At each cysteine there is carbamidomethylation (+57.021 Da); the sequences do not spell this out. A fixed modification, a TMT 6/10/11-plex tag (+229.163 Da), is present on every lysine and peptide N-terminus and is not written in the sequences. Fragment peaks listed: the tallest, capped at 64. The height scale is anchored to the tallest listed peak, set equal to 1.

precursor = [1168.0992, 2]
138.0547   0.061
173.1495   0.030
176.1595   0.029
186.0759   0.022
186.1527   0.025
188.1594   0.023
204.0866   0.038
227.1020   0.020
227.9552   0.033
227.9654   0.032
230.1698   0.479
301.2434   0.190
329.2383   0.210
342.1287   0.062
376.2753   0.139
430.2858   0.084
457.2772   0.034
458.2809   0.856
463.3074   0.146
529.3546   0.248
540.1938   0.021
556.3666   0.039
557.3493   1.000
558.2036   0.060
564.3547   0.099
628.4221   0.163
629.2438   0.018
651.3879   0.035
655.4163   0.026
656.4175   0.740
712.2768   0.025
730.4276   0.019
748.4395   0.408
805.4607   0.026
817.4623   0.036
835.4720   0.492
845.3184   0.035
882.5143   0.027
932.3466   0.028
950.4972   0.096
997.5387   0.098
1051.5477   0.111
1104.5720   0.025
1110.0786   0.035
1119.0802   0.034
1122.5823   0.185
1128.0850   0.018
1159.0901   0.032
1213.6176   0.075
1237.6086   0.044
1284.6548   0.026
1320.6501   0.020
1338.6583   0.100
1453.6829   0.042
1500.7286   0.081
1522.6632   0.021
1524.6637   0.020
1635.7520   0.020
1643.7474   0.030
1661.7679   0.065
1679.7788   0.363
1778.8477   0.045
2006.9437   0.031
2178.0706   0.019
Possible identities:
- VEVVPEDTDATDSPSTSK (99%)
Mods: only the fixed ones
Elemental formula: C93[13C]8H165N21[15N]2O39
Monoisotopic mass: 2334.1844 Da
Precursor error: -0.2 ppm
Backbone bonds with an ion: 16 of 17
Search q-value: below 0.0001
From protein: Zinc finger protein 593 homolog (CG3224, Q9W3Y0)
Position in protein: 134-151
Protein's organism: Drosophila melanogaster
Residues whose order the peaks leave open: P5-E6
Ion assignments: 227.1020 PE internal, 230.1698 tag ion, 301.2434 a1, 329.2383 b1, 342.1287 PED internal, 376.2753 y1, 430.2858 a2, 458.2809 b2, 463.3074 y2, 529.3546 a3, 557.3493 b3, 558.2036 PEDTD internal, 564.3547 y3, 628.4221 a4, 629.2438 PEDTDA internal, 651.3879 y4, 656.4175 b4, 730.4276 y5-H2O, 748.4395 y5, 817.4623 y6-H2O, 835.4720 y6, 882.5143 b6, 950.4972 y7, 997.5387 b7, 1051.5477 y8, 1104.5720 y9-H2O, 1122.5823 y9, 1159.0901 parent-H2O 2+, 1213.6176 b9, 1237.6086 y10, 1284.6548 b10, 1320.6501 y11-H2O, 1338.6583 y11, 1453.6829 y12, 1500.7286 b12, 1661.7679 y14-H2O, 1679.7788 y14, 1778.8477 y15, 2006.9437 y17

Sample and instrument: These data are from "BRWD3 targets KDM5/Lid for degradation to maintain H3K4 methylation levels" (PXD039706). Sample organism: Drosophila melanogaster. The study asks how the Cul4-DDB1 substrate receptor BRWD3 controls H3K4 methylation in Drosophila. Anti-HA immunoprecipitates from embryos expressing BRWD3-HA and from Oregon-R control embryos (three biological replicates each) were TMT-labelled, pooled and analysed together to find BRWD3 interactors. Proteins were digested with trypsin. Acquisition details: instrument Orbitrap Fusion, fragmentation HCD.